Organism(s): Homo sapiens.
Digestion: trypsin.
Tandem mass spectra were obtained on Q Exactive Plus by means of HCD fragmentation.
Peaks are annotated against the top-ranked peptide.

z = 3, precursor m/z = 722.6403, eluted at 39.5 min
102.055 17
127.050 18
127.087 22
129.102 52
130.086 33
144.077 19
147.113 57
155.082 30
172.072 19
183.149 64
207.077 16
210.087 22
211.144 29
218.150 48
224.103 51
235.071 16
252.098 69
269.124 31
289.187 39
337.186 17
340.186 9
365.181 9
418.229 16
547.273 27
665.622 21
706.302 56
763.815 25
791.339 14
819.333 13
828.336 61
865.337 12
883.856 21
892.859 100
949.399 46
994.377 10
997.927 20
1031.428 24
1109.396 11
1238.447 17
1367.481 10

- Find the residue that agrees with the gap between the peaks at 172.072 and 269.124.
  Gap: 97.052 | Match: proline (P) | Residue mass: 97.053

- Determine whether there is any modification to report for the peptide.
  No modifications to list.

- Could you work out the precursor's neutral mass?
  2164.899 Da, which is the difference m/z − 1.00728 multiplied by 3.

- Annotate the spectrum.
    147.113 y(1)
  218.150 y(2)
  289.187 y(3)
  418.229 y(4)
  547.273 y(5)
  791.339 y(7)
  706.302 y(12)^2
  763.815 y(13)^2
  828.336 y(14)^2
  892.859 y(15)^2
  949.399 y(16)^2
  997.927 y(17)^2
  665.622 y(17)^3
  172.072 b(2)
  269.124 b(3)
  129.102 y(1)-H2O
  130.086 y(1)-NH3
  819.333 y(14)-H2O^2
  883.856 y(15)-H2O^2
  252.098 b(3)-NH3
  365.181 b(4)-NH3
  144.077 a(2)
  127.087 internal-GP-CO
  155.082 internal-GP
  183.149 internal-PL-CO
  211.144 internal-PL
  340.186 internal-PLE
  102.055 Imm-E

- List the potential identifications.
  NGPLEEDGERYDEDEEAAK, 0.99